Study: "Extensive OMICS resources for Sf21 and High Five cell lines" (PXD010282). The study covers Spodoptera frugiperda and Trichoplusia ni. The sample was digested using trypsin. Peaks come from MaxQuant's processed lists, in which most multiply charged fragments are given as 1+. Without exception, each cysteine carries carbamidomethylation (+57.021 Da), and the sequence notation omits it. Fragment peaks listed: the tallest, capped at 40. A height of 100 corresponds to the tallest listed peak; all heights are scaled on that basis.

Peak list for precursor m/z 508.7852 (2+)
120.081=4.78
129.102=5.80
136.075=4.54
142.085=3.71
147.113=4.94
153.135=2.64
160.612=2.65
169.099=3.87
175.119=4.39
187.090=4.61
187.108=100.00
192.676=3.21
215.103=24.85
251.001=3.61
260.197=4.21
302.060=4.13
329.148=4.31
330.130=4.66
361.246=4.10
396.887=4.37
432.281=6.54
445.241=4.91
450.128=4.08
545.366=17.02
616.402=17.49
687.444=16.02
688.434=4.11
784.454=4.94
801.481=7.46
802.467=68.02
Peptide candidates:
* DVNIESVIK 45%
* DVNLESVIK 45%
Fragment assignments for the leading candidate: 129.10: y1-H2O, 147.11: y1, 187.11: a2, 215.10: b2, 260.20: y2, 329.15: b3, 784.45: y7-H2O, 802.47: y7